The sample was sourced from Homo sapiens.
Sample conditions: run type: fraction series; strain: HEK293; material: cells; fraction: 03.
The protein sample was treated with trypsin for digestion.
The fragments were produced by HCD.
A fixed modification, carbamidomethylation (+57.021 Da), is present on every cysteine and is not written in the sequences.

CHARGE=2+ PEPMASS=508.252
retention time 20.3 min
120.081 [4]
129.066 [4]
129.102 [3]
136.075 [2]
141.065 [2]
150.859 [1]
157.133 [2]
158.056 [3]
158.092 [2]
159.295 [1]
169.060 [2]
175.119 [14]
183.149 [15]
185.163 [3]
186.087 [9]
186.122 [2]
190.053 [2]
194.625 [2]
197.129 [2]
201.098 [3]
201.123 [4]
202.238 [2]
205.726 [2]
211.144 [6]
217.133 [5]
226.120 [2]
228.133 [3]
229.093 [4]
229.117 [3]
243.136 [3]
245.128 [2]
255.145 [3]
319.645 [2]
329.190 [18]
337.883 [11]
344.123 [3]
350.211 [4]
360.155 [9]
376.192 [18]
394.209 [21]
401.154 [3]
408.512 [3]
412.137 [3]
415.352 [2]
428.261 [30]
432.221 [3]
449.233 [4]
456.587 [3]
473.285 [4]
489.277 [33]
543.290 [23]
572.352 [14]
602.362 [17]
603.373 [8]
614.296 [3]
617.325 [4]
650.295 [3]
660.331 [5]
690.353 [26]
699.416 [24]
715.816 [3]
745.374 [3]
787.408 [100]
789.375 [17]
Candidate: [Carbamyl]-GQPFDVGPR 99%
Modifications: carbamylation on the N-terminus | Chemical formula: C44H66N14O14 | Matched intensity: 50% | Backbone bonds with an ion: 6 of 8 | Protein: Mitogen-activated protein kinase 3 (MAPK3, P27361) | Protein positions: 33-41 | Species: Homo sapiens | Observed mass: 1014.489 Da | Order taken from the database: G1-Q2, G7-P8
Matched peaks:
175.119 y1
329.190 y3
428.261 y4
543.290 y5
690.353 y6
787.408 y7
394.209 y7++
229.093 b2
158.092 y1-NH3
255.145 y2-NH3
449.233 y8-H2O++
201.098 a2
217.133 internal PF-CO
226.120 internal QP
245.128 internal PF
360.155 internal PFD
120.081 imm F